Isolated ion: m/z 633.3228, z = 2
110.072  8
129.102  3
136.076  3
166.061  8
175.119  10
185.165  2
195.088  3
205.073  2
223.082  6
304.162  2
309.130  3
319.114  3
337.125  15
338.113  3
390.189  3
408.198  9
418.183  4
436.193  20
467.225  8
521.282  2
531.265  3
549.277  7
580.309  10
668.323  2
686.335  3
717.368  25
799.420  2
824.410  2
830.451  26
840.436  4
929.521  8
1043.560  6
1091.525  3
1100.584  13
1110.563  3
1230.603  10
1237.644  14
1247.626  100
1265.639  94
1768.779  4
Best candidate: (+27.99)-HGNVLHLYER
Estimated probability: 0.90
Modifications: formylation on the N-terminus
Chemical formula: C56H84N18O16
Mass error: -0.2 ppm
Precursor neutral mass: 1264.631 Da
Fragment annotation:
110.072  8 "immonium H"
129.102  3 "n/a"
136.076  3 "immonium Y"
166.061  8 "b1"
175.119  10 "y1"
185.165  2 "n/a"
195.088  3 "a2"
205.073  2 "b2-H2O"
223.082  6 "b2"
304.162  2 "y2"
309.130  3 "a3"
319.114  3 "b3-H2O"
337.125  15 "b3"
338.113  3 "n/a"
390.189  3 "n/a"
408.198  9 "a4"
418.183  4 "b4-H2O"
436.193  20 "b4"
467.225  8 "y3"
521.282  2 "a5"
531.265  3 "b5-H2O"
549.277  7 "b5"
580.309  10 "y4"
668.323  2 "b6-H2O"
686.335  3 "b6"
717.368  25 "y5"
799.420  2 "b7"
824.410  2 "n/a"
830.451  26 "y6"
840.436  4 "n/a"
929.521  8 "y7"
1043.560  6 "y8"
1091.525  3 "b9"
1100.584  13 "y9"
1110.563  3 "n/a"
1230.603  10 "n/a"
1237.644  14 "n/a"
1247.626  100 "n/a"
1265.639  94 "precursor"
1768.779  4 "n/a"

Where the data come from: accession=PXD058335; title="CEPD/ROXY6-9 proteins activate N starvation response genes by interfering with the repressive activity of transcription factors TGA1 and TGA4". Origin (species): Arabidopsis thaliana. Experimental condition: strain: Col-0; material: root; treatment: biotin 150 µM, 1 h; extract: streptavidin pull-down of biotinylated proteins. Protease used: trypsin. Instrument = Q Exactive HF. Processing: isotope clusters collapsed and converted to charge 1; other peaks left as measured.